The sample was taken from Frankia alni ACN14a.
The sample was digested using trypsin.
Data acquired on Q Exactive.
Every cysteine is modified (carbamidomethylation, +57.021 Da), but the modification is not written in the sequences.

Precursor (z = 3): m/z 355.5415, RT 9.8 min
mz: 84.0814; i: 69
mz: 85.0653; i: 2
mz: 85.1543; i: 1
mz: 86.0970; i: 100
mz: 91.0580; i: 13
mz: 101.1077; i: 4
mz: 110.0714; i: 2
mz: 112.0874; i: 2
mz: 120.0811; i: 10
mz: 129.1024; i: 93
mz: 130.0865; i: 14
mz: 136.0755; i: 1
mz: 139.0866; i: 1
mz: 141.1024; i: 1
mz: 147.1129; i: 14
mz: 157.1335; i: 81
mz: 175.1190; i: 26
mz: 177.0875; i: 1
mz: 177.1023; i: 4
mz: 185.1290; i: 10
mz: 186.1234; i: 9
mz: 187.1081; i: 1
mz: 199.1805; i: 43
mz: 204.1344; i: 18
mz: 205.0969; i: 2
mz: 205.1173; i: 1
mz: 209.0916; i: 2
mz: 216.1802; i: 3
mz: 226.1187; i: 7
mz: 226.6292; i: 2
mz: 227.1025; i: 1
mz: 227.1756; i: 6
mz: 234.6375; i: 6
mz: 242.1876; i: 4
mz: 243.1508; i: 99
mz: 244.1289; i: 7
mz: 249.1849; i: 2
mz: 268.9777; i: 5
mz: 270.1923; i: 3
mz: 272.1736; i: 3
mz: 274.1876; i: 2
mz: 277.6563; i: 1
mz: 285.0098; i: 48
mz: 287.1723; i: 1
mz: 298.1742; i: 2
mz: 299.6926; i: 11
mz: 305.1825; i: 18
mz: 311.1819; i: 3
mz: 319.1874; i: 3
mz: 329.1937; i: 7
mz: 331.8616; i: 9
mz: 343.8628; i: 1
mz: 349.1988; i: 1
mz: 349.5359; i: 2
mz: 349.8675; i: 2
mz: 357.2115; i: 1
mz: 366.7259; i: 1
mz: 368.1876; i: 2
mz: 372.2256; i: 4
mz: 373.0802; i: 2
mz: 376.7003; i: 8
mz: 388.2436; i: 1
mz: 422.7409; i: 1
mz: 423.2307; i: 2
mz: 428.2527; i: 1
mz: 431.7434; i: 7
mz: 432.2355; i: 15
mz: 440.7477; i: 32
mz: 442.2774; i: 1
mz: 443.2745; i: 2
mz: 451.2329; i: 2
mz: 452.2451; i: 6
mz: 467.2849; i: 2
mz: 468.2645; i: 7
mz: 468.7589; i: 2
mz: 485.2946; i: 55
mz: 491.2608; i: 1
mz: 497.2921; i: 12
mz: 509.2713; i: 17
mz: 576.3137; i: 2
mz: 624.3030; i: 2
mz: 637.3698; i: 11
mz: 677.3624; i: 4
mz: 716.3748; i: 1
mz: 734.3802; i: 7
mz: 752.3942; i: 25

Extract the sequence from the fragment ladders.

The precursor ion (m/z 355.5415, charge 3+) has a neutral mass of 1063.603 Da.

Stepping through the y ions from the C-terminus, beginning from water plus a proton (19.018):
y1 147.1129: +128.0951 = K
y2 204.1344: +57.0215 = G
y3 305.1825: +101.0481 = T
y4 452.2451: +147.0626 = F
y5 509.2713: +57.0262 = G
y6 637.3698: +128.0985 = K
y7 752.3942: +115.0244 = D
Gap between the last y ion and the whole peptide (MH+): 312.22 = a gap consistent with R + R

The b series goes from the N-terminus, and its starting value is a proton (1.007):
b2 185.1290: +184.1217 = possibly A + L/I
b4 428.2527: +243.1237 = possibly D + K, or R + S

Between the cleavages of b 185.1290 and y 752.3942, by the precursor mass: 128.09 = K

These singly charged ions give only part of the sequence: [184.1217 Da]KDKGFTGK.

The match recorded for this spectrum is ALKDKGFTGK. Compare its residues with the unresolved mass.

184.1217 = AL (calculated 184.121)
Its calculated mass is 1063.603 Da, and the precursor gives 1063.603.

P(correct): 99%
Marked peaks:
147.1129 → y1
204.1344 → y2
305.1825 → y3
452.2451 → y4
226.6292 → y4^2
509.2713 → y5
637.3698 → y6
319.1874 → y6^2
752.3942 → y7
376.7003 → y7^2
440.7477 → y8^2
497.2921 → y9^2
331.8616 → y9^3
185.1290 → b2
428.2527 → b4
129.1024 → y1-H2O
130.0865 → y1-NH3
186.1234 → y2-H2O
187.1081 → y2-NH3
287.1723 → y3-H2O
491.2608 → y5-H2O
734.3802 → y7-H2O
368.1876 → y7-NH3^2
431.7434 → y8-H2O^2
432.2355 → y8-NH3^2
157.1335 → a2
349.5359 → precursor-H2O^3
349.8675 → precursor-NH3^3
177.1023 → GF-CO internal
205.0969 → GF internal
242.1876 → LK internal
244.1289 → KD internal
357.2115 → LKD internal
372.2256 → KDK internal
84.0814 → immonium K-NH3
86.0970 → immonium L/I
101.1077 → immonium K
120.0811 → immonium F